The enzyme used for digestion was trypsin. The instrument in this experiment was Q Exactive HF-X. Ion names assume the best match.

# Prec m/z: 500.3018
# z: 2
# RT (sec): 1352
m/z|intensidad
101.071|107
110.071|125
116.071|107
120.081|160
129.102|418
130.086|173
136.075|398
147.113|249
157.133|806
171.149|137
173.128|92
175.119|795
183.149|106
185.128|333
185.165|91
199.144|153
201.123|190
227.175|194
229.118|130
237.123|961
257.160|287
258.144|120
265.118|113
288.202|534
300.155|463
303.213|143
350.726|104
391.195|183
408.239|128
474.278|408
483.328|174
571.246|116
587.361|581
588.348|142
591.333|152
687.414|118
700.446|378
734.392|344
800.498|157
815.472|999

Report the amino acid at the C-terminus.
Arginine, written R.

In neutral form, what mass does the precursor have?
998.589 Da = 2 × (m/z − 1.00728).

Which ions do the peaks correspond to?
175.12 [y1 +R] | 474.28 [y4 +NKG] | 587.36 [y5 +I] | 700.45 [y6 +L] | 350.73 [y6(2+)] | 815.47 [y7 +D] | 408.24 [y7(2+)] | 185.13 [b2 +AL] | 300.16 [b3 +D] | 157.13 [a2] | 201.12 [internal-LD-28] | 227.18 [internal-LI] | 229.12 [internal-LD]

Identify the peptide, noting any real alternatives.
ALDLINKGR - near certain

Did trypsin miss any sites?
1 missed, following K7.

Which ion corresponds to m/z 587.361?
m/z 587.361 is due to y5, that is, the last 5 residues (INKGR), charge 1+.

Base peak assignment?
The m/z 815.472 peak is y7, meaning the last 7 residues (DLINKGR), charge 1+.

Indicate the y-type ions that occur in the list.
y1, y4, y5, y6 and y7.